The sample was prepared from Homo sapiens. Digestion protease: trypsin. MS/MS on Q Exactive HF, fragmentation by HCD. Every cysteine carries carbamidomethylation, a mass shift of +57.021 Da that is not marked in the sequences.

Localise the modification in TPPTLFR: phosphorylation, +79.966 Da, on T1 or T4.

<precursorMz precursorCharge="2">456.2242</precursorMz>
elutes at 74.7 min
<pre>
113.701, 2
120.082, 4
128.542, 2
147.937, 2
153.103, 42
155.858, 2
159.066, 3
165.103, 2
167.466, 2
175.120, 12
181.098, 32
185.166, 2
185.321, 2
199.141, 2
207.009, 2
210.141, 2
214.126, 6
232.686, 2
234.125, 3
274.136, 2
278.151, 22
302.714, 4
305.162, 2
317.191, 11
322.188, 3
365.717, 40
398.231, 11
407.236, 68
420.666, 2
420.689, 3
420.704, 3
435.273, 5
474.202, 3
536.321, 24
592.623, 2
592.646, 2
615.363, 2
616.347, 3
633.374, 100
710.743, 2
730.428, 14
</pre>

Assigned site T1: T[+79.9663]PPTLFR. T1 fits y6^2 at 365.717, y4 at 536.321 and y5 at 633.374; the alternative, T4, fails to.

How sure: almost certain, 99%
Annotation:
633.374  y5
407.236  prec-H3PO4^2
365.717  y6^2
181.098  b2-H3PO4
536.321  y4
278.151  b3-H3PO4
730.428  y6
175.120  y1
317.191  y5^2
435.273  y3
120.082  immonium F
616.347  y5-NH3
322.188  y2
615.363  y5-H2O
305.162  y2-NH3